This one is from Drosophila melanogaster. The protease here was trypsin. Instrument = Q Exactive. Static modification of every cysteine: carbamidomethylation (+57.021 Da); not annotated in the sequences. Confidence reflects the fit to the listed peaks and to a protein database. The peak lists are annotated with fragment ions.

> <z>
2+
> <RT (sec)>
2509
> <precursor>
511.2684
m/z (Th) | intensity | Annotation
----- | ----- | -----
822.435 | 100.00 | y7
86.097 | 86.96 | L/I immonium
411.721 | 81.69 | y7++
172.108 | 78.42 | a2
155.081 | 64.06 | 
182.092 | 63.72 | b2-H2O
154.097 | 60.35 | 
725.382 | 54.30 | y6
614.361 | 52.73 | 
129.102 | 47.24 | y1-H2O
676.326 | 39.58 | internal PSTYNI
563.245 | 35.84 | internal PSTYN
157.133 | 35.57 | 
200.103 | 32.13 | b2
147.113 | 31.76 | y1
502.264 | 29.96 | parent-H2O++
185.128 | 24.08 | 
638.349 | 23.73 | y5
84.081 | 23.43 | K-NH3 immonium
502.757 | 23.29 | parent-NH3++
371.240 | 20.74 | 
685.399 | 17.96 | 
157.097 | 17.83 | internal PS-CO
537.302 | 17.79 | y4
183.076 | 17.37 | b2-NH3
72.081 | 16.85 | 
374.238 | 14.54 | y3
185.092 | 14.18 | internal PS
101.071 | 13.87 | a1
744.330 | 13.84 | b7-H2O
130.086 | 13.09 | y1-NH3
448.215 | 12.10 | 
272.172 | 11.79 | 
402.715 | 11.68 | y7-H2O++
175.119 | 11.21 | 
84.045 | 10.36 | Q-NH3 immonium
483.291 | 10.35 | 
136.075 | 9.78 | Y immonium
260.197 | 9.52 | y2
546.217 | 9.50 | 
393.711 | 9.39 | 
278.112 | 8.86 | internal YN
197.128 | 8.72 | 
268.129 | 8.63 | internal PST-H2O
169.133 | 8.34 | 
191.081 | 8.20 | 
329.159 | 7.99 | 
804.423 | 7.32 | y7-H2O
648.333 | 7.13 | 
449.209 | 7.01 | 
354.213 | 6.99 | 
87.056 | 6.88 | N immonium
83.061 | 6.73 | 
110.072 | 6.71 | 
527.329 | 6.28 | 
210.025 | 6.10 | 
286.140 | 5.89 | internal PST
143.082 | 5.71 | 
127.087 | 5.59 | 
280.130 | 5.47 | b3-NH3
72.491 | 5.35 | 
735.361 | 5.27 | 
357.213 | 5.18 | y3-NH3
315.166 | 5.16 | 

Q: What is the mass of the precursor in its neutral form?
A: Taking the proton mass 1.00728 off the m/z and then multiplying by 2 gives 1020.522 Da.

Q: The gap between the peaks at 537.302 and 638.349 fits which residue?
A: Gap 101.047: threonine (T), residue mass 101.048.

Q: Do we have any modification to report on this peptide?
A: No modifications to list.

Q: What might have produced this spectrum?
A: {"QAPSTYNIK": "almost certain, 99%"}

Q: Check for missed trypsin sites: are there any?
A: The peptide contains none.